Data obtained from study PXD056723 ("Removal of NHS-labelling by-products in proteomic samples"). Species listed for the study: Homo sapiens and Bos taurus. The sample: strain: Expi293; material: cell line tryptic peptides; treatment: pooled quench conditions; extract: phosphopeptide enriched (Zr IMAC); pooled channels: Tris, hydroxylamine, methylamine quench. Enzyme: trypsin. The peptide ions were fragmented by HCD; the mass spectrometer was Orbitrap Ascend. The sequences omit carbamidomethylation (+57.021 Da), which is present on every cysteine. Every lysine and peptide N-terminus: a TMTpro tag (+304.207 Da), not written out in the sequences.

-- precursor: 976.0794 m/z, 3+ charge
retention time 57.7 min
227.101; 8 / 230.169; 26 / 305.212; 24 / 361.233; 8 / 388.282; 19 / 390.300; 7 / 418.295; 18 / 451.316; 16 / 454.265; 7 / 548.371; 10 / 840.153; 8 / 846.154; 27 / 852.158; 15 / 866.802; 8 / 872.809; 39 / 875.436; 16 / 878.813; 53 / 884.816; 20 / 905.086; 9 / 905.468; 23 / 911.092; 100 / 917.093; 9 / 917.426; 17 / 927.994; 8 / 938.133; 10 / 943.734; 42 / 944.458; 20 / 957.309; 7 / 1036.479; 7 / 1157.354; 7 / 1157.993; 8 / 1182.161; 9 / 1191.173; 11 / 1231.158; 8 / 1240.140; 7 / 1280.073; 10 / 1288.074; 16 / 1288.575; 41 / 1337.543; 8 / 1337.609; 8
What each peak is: 451.316 = y1 | 361.233 = y4++ | 454.265 = y6++ | 418.295 = b1 | 1036.479 = b6 | 390.300 = a1 | 305.212 = whole tag
Peptide call: IACEEEFS(ph)DS(ph)EEEGEGGRK (90%)
Protein's organism: Homo sapiens
Residues the ladder does not order: A2-E6, F7-E13, G14-E15, G16-R18